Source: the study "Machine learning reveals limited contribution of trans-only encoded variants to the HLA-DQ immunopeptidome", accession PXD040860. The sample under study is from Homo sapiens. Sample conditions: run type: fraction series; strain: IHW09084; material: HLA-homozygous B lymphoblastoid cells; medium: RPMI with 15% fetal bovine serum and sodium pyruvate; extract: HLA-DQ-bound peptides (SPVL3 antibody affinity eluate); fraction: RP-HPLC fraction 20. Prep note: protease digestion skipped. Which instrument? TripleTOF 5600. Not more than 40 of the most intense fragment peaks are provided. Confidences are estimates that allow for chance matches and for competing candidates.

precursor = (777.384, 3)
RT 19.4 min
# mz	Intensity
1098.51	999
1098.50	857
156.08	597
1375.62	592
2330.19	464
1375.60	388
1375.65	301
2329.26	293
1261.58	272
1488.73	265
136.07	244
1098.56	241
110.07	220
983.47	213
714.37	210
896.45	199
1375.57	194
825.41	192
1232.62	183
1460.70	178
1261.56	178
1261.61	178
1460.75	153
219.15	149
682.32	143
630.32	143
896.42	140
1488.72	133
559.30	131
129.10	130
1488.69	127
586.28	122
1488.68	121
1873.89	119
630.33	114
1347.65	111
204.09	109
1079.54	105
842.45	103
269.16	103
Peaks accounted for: [(156.08, "y1+"), (269.16, "y2+"), (586.28, "y5+"), (714.37, "y6+"), (842.45, "y7+"), (1232.62, "y10+"), (1347.65, "y11+"), (682.32, "b6+"), (896.45, "b8+"), (983.47, "b9+"), (1098.51, "b10+"), (1261.58, "b11+"), (1375.62, "b12+"), (1488.69, "b13+"), (1873.89, "b16+"), (825.41, "y7-NH3+"), (1079.54, "b19-NH3++"), (1460.70, "a13+"), (110.07, "imm. H"), (136.07, "imm. Y")]
Top hit: [Gln->pyro-Glu]-QLEDGRTLSDYNIQKESTLH 99%
Formula: C99H156N28O37 | Matched intensity: 52% | Backbone bonds with an ion: 12 of 19 | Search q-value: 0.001 | Observed mass: 2329.130 Da | Order not fixed by the main ion series: Q1-R6, T7-L8, S17-T18